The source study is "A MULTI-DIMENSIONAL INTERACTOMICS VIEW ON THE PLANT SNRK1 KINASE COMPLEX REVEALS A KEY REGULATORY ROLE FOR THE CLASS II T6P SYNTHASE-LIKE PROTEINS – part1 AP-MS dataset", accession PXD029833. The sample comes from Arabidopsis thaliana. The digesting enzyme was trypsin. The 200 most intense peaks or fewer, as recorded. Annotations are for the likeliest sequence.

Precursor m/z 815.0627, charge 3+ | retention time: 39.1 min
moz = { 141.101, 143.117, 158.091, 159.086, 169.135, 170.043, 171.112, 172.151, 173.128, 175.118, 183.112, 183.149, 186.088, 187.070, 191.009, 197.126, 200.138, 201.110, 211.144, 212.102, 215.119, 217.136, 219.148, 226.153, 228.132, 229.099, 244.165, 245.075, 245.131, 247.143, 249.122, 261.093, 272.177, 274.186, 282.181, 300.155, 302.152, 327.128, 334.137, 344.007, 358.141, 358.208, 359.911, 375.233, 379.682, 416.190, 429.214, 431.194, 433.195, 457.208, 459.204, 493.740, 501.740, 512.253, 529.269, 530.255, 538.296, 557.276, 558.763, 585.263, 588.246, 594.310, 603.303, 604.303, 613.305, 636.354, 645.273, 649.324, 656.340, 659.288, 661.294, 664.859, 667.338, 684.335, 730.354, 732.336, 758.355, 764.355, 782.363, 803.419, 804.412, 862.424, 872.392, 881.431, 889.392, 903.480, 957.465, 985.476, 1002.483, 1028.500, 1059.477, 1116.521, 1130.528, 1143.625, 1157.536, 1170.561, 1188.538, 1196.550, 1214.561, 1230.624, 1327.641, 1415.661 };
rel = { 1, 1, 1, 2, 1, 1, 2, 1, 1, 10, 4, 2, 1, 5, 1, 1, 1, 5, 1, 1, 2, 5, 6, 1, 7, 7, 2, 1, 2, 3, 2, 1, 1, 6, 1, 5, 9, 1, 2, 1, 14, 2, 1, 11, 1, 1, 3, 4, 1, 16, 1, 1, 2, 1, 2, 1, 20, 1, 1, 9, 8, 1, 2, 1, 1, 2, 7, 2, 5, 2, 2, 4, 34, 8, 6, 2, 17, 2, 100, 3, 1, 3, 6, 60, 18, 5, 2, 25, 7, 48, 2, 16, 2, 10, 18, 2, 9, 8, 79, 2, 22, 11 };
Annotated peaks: 143.12 = internal-GL-CO, 158.09 = y1-NH3, 171.11 = internal-GL, 175.12 = y1, 187.07 = internal-GE, 197.13 = internal-VP, 200.14 = a3, 217.14 = internal-LM-CO, 219.15 = internal-FV-CO, 228.13 = b3, 229.10 = internal-PM, 245.08 = internal-DE, 245.13 = internal-LM, 247.14 = internal-FV, 274.19 = y2, 300.16 = internal-LGE, 302.15 = internal-MGL, 334.14 = internal-GEF, 358.14 = internal-PME, 358.21 = y3-NH3, 375.23 = y3, 431.19 = internal-MLGE, 457.21 = internal-VPME, 538.30 = y4, 557.28 = a6, 585.26 = b6, 588.25 = internal-PMEVM, 645.27 = internal-PMEVMG, 649.32 = y5-H2O, 656.34 = a7, 667.34 = y5, 684.34 = b7, 764.36 = y6-H2O, 782.36 = y6, 872.39 = b9, 881.43 = y7, 985.48 = b10, 1028.50 = y8, 1116.52 = b11, 1157.54 = y9, 1196.55 = y10-H2O, 1214.56 = y10, 1327.64 = y11, 1415.66 = b14
Match: AGVPMEVMGLMLGEFVDEYTVR 99%
Modifications: none
Chemical formula: C108H171N25O33S3
Theoretical neutral mass: 2442.1633 Da
Explained intensity: 80%
Bond coverage: 16 of 21
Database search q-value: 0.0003
From protein: 26S proteasome non-ATPase regulatory subunit 14 homolog (RPN11, Q9LT08)
Observed mass: 2442.166 Da
Order taken from the database: A1-V3, P4-E6, M8-G9